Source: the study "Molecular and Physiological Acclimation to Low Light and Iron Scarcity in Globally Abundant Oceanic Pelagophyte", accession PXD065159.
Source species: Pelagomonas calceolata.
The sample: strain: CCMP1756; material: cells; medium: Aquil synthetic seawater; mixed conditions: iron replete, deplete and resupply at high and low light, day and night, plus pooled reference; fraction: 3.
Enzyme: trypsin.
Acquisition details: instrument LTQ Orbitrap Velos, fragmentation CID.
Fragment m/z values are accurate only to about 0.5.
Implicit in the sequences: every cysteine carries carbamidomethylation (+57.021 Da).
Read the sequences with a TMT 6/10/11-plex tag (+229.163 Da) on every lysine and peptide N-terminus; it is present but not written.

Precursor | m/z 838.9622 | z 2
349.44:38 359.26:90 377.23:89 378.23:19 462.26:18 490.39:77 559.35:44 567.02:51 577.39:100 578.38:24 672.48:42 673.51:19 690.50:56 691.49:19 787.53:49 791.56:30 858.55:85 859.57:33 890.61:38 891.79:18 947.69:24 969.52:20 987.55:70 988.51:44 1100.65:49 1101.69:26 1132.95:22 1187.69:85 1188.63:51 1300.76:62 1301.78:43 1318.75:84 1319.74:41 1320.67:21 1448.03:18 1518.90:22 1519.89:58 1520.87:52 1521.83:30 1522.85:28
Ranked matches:
* FLSIEAGNAADALR: 99%
Bonds covered: 8 of 13
Taxon: Pelagomonas calceolata
Fragment ions:
| m/z | ion |
|---|---|
| 349.44 | a1+ |
| 359.26 | y3+ |
| 377.23 | b1+ |
| 378.23 | b1+ isotope |
| 462.26 | a2+ |
| 490.39 | b2+ |
| 559.35 | b3-H2O+ |
| 577.39 | b3+ |
| 578.38 | b3+ isotope |
| 672.48 | b4-H2O+ |
| 673.51 | b4-H2O+ isotope |
| 690.50 | b4+ |
| 691.49 | b4+ isotope |
| 787.53 | y8+ |
| 791.56 | a5+ |
| 858.55 | y9+ |
| 859.57 | y9+ isotope |
| 890.61 | b6+ |
| 891.79 | b6+ isotope |
| 947.69 | b7+ |
| 969.52 | y10-H2O+ |
| 987.55 | y10+ |
| 988.51 | y10+ isotope |
| 1100.65 | y11+ |
| 1101.69 | y11+ isotope |
| 1187.69 | y12+ |
| 1188.63 | y12+ isotope |
| 1300.76 | y13+ |
| 1301.78 | y13+ isotope |
| 1318.75 | b11+ |
| 1319.74 | b11+ isotope |